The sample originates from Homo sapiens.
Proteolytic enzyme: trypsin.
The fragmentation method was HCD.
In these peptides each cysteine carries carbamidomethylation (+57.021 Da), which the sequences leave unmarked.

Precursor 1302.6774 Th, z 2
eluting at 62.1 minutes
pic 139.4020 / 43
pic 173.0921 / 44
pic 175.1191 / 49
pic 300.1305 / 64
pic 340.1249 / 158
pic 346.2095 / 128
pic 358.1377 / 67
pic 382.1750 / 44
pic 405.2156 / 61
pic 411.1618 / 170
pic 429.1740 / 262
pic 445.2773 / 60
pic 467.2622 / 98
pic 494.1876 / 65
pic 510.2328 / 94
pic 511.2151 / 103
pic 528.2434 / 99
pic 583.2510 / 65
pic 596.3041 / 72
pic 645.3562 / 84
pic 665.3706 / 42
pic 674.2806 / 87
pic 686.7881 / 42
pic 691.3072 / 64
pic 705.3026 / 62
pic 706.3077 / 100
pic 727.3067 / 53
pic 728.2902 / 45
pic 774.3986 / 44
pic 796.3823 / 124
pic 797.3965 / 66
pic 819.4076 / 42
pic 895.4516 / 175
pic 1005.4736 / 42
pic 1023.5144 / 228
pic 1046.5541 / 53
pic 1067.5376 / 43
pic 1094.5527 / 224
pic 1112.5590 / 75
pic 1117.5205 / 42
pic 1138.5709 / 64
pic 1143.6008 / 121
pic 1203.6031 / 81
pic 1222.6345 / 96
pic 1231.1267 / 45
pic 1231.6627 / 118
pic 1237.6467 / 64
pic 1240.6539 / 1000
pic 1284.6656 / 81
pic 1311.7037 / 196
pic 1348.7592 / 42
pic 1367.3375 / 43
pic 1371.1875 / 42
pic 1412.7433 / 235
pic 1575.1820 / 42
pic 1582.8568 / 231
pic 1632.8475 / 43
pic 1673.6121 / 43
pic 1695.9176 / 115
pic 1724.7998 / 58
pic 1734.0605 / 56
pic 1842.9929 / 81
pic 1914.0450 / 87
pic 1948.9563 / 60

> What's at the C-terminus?
Lysine, symbol K.

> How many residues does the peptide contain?
It has 25 residues.

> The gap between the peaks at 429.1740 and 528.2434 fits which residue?
The gap is 99.0694, which matches valine (V), residue mass 99.0684.

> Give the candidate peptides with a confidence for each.
#1 ENNAVYAFLGLTAPPGSKEAEVQAK, 99%

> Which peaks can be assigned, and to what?
mz,ion
346.21,y3
445.28,y4
645.36,y6
774.40,y7
1046.55,y10
1143.60,y11
1240.65,y12
1311.70,y13
1412.74,y14
1582.86,y16
1695.92,y17
1842.99,y18
1914.05,y19
358.14,b3
429.17,b4
528.24,b5
691.31,b6
1222.63,y12-H2O
340.12,b3-H2O
411.16,b4-H2O
510.23,b5-H2O
511.22,b5-NH3
674.28,b6-NH3
1005.47,b9-NH3
173.09,TA internal
300.13,NNA internal
382.18,YAF internal
405.22,AVYA internal
467.26,PPGSK internal
596.30,PPGSKE internal

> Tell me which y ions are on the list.
y3, y4, y6, y7, y10, y11, y12, y13, y14, y16, y17, y18 and y19.

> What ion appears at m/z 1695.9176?
Peak at m/z 1695.9176, assigned y17: the last 17 residues (LGLTAPPGSKEAEVQAK), charge 1+.

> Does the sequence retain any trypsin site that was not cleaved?
Count: 1. Location: after K18.

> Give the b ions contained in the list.
b3, b4, b5 and b6.